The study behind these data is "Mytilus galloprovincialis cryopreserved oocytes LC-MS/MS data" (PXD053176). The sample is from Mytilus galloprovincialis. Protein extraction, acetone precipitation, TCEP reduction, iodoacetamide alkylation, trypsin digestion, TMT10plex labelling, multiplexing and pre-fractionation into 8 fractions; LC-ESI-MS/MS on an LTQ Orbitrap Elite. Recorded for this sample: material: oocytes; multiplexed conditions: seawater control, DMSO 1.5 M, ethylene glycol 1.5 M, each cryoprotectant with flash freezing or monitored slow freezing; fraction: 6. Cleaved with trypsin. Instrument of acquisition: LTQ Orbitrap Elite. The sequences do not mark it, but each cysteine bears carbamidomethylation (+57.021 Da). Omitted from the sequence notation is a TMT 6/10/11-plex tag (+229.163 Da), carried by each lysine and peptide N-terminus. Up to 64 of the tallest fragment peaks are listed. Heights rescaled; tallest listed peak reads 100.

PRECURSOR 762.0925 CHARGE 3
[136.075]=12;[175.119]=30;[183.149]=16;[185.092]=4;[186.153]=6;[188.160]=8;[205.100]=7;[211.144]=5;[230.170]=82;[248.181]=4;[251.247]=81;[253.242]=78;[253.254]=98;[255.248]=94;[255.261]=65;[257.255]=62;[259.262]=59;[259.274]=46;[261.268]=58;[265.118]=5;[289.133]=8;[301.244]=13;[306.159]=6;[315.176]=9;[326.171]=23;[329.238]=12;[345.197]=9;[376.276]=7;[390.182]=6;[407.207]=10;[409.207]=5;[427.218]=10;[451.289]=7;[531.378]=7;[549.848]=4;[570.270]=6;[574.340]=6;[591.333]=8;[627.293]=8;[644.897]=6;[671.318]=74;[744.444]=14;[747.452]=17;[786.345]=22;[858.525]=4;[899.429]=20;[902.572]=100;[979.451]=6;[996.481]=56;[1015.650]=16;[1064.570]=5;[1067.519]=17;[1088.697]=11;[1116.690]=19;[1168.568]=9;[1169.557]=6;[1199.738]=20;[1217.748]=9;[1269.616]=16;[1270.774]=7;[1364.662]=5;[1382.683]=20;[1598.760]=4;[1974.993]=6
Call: VKTDLTTAPLDTYTMR
Probability: 99%
Runners-up: none
Modified residues: only the fixed ones | Formula: C95[13C]8H172N22[15N]2O31S | Theoretical neutral mass: 2283.2550 Da | Mass error: +0.3 ppm | Share of listed intensity explained: 41% | Bonds covered: 14 of 15 | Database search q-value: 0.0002 | Source protein: Protocadherin Fat 4 (MGAL_10B068602, A0A8B6FW24) | Protein positions: 428-443 | Protein's organism: Mytilus galloprovincialis | Measured neutral mass: 2283.256 Da | Order taken from the database: T3-D4
Marked peaks:
y1	175.119
y2	306.159
y3	407.207
y4	570.270
y5	671.318
y6	786.345
y7	899.429
y8	996.481
y9	1067.519
y10	1168.568
y11	1269.616
y14	1598.760
b1	329.238
b4	902.572
b5	1015.650
b7	1217.748
b8++	644.897
y2-NH3	289.133
y3-NH3	390.182
y8-NH3	979.451
b6-H2O++	549.848
b7-H2O	1199.738
b8-H2O	1270.774
a1	301.244
internal PLD	326.171
internal PLDT	427.218
internal KTD	574.340
Imm-Y	136.075
whole tag	230.170